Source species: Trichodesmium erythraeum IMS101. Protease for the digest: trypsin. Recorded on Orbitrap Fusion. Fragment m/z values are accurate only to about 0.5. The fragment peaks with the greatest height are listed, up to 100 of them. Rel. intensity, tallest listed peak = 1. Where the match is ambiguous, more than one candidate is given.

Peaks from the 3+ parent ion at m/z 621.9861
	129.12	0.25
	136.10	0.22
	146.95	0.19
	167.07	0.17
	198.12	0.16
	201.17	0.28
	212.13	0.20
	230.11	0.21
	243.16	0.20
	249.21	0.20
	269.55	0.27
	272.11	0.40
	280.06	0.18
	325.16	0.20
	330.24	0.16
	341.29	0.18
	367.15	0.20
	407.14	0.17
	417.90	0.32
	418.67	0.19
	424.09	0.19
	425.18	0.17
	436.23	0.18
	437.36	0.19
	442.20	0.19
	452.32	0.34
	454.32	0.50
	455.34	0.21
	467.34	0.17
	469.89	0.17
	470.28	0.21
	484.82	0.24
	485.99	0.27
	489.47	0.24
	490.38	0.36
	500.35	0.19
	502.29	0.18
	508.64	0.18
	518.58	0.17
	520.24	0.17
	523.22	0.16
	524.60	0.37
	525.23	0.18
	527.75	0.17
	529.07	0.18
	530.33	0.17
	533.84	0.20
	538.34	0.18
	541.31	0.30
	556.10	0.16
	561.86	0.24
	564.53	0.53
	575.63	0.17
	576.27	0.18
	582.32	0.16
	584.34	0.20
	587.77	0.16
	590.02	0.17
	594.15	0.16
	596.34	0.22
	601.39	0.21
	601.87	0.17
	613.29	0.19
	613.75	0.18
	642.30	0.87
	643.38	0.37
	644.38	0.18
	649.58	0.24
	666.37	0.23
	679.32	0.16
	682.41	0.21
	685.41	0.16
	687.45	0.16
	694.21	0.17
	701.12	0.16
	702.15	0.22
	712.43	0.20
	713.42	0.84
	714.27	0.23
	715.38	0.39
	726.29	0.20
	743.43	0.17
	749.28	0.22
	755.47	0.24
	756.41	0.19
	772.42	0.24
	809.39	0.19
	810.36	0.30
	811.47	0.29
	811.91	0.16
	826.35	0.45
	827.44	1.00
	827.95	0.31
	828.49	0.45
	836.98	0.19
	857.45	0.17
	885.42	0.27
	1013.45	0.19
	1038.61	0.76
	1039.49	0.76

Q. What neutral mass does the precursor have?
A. 1862.936 Da, from (m/z − 1.00728) × 3.

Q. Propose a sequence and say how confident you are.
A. KVLEQNDPNLATSSGYK
How sure: 99%

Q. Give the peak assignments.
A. 367.15 y3 | 454.32 y4 | 541.31 y5 | 642.30 y6 | 713.42 y7 | 826.35 y8 | 341.29 b3 | 470.28 b4 | 712.43 b6 | 827.44 b7 | 1038.61 b9 | 129.12 y1-H2O | 436.23 y4-H2O | 452.32 b4-H2O | 136.10 Imm-Y | 455.34 y4 isotope | 643.38 y6 isotope | 714.27 y7 isotope